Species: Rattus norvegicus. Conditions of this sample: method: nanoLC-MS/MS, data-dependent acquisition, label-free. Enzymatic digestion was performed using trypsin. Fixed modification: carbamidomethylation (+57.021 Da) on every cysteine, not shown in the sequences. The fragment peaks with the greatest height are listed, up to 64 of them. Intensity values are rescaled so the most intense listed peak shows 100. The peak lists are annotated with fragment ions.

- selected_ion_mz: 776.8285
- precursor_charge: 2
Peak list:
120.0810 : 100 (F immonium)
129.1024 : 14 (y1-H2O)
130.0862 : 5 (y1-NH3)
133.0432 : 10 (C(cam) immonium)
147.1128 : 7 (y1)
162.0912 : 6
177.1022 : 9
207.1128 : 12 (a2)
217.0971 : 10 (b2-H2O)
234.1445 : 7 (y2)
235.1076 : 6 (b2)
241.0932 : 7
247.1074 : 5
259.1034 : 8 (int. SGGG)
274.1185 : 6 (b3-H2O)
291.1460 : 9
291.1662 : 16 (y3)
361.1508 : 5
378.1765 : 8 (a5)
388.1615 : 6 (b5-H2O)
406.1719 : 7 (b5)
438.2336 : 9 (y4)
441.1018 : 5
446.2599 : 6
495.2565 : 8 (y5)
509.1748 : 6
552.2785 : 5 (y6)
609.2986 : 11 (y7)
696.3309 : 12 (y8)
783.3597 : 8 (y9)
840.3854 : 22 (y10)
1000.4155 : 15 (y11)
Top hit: FSGGGFCGSSGGGFGSK (near certain)
Modified residues: only the fixed ones
Monoisotopic mass: 1551.6412 Da
Intensity explained: 84%
Bond coverage: 13 of 16
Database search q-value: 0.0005